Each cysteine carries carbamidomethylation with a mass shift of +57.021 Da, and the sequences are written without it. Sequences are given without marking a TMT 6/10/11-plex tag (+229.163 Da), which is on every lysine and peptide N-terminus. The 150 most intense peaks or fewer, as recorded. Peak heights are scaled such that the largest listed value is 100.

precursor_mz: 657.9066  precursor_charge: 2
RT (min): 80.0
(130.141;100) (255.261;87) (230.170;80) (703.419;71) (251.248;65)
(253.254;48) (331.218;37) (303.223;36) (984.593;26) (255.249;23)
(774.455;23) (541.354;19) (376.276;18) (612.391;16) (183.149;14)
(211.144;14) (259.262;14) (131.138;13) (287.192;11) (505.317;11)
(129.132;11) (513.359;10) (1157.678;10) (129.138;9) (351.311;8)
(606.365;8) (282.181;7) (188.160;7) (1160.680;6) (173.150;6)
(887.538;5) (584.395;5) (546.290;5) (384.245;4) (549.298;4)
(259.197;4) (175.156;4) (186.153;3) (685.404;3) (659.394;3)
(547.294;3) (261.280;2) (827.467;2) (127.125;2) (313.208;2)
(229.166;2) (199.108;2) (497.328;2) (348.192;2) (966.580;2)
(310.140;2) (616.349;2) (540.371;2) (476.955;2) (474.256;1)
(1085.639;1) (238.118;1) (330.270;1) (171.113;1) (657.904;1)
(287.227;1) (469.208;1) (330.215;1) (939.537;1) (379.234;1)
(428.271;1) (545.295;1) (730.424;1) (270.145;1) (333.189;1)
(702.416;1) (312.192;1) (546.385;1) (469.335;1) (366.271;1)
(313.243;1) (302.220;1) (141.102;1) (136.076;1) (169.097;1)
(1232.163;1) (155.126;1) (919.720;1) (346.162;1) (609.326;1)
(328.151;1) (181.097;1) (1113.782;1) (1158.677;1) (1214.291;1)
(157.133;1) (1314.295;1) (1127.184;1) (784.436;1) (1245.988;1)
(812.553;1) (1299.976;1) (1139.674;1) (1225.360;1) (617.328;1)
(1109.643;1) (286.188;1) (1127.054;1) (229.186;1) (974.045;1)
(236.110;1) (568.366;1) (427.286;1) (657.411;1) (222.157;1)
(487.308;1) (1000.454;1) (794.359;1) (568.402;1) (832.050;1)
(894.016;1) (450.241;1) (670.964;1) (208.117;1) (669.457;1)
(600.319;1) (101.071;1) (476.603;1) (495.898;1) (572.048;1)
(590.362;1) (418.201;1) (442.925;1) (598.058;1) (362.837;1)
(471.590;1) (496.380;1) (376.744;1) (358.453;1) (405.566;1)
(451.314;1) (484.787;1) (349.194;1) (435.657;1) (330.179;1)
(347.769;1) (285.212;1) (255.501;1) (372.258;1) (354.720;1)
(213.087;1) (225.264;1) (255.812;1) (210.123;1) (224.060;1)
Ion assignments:
130.141  tag reporter
230.170  whole tag
703.419  y4
331.218  b1
303.223  a1
984.593  y7
774.455  y5
541.354  b3
376.276  y1
612.391  b4
131.138  tag reporter
505.317  y2
129.132  tag reporter
513.359  a3
129.138  tag reporter
606.365  y3
282.181  int. PLA
887.538  y6
584.395  a4
685.404  y4-H2O
127.125  tag reporter
966.580  y7-H2O
310.140  int. PTE-H2O
657.904  p++
939.537  b7
379.234  int. PLAP
428.271  b2
270.145  int. APT
609.326  int. PLAPTE
328.151  int. PTE
487.308  y2-H2O
Ranked matches:
* TPLAPTEK: 99%
Modified residues: only the fixed ones
Protein: cAMP-regulated phosphoprotein 19 (MGAL_10B003371, A0A8B6DBX6)
Protein's organism: Mytilus galloprovincialis
Neutral mass: 1313.799 Da
Stretches of unproven order: none

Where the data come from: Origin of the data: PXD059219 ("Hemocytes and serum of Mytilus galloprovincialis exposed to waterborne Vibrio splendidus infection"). The biological source of the sample is Mytilus galloprovincialis. Mediterranean mussels were challenged with waterborne Vibrio splendidus for 24 hours and hemolymph proteomes were compared with unchallenged controls. Hemocytes and serum were analysed separately, each as a TMT 10-plex of 5 control and 5 infected pools, fractionated into 8 high-pH fractions. Recorded for this sample: run type: fraction series; material: hemocytes; tmt mix: 5 control and 5 Vibrio splendidus infected pools; fraction: high pH fraction 5. Protein cleavage by trypsin. Instrument for these spectra: LTQ Orbitrap Elite.